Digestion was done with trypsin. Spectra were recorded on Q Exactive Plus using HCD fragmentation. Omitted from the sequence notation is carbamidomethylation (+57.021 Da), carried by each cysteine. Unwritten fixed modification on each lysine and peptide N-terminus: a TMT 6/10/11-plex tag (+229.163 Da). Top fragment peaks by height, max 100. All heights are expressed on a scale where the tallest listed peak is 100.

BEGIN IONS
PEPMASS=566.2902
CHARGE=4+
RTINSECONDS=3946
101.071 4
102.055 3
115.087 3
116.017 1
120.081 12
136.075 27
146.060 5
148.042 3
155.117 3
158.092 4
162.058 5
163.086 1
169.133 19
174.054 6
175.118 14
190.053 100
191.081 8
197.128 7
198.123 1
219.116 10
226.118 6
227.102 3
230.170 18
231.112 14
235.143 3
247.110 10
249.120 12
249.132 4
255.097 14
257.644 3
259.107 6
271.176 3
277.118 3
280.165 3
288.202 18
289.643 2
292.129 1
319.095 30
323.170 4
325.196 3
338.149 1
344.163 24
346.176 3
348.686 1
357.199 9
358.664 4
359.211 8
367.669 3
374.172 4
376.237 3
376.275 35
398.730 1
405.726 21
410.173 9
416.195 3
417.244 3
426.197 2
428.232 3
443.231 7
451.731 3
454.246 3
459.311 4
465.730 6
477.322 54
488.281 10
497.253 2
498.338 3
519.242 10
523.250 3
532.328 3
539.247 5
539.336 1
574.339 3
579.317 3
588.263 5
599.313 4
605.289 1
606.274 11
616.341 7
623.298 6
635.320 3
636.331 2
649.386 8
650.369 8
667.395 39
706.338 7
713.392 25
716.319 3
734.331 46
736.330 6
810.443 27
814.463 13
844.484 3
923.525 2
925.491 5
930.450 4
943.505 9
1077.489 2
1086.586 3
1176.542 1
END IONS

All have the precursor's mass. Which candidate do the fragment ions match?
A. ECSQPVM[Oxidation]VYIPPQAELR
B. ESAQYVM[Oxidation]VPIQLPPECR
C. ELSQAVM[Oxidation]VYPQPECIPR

Pick A, ECSQPVM[Oxidation]VYIPPQAELR.

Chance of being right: 0.99
Fragment assignments:
  101.07 immonium Q
  102.06 immonium E
  136.08 immonium Y
  158.09 y1-NH3
  175.12 y1
  230.17 tag ion
  271.18 y2-NH3
  288.20 y2
  323.17 internal PPQ
  344.16 internal PVM[Oxidation]
  346.18 internal VM[Oxidation]V
  348.69 y6-NH3²⁺
  357.20 y6²⁺
  359.21 b1
  405.73 y7²⁺
  410.17 internal M[Oxidation]VY
  417.24 y3
  426.20 internal PQAE
  443.23 internal PVM[Oxidation]V
  488.28 y4
  519.24 b2
  523.25 internal PPQAE
  588.26 b3-H2O
  599.31 y5-NH3
  606.27 b3
  616.34 y5
  636.33 internal PPQAEL
  706.34 a4
  713.39 y6
  716.32 b4-H2O
  734.33 b4
  810.44 y7
  923.53 y8
  930.45 b6
  1077.49 b7
  1086.59 y9